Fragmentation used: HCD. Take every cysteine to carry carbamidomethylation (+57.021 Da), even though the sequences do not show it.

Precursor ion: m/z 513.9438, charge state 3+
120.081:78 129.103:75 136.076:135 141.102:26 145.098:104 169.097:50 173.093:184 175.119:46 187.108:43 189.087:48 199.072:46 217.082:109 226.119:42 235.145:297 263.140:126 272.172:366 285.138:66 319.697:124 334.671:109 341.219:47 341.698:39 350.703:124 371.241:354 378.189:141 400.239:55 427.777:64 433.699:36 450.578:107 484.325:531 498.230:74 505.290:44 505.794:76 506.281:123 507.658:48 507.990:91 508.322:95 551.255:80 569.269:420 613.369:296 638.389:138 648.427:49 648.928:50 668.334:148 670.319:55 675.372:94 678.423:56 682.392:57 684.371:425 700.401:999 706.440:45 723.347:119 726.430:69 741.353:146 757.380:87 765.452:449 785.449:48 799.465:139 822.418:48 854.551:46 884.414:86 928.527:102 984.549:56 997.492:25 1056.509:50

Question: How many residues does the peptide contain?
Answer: 17 residues long.

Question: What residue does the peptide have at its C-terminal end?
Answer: It is arginine (R).

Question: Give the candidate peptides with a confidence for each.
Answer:
1) ATPAGSAGGAVSELVPR [99%]

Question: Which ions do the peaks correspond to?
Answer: y1 (175.119); y2 (272.172); y3 (371.241); y4 (484.325); y5 (613.369); y6 (700.401); y6²⁺ (350.703); y7 (799.465); y7²⁺ (400.239); y10 (984.549); y15²⁺ (684.371); b2 (173.093); b9 (670.319); b10 (741.353); y6-H2O (682.392); y6-H2O²⁺ (341.698); b10-H2O (723.347); b11-H2O (822.418); a2 (145.098); internal PA-CO (141.102); internal PA (169.097); internal VS (187.108); internal SE-CO (189.087); internal SE-H2O (199.072); internal SE (217.082); internal PAG (226.119)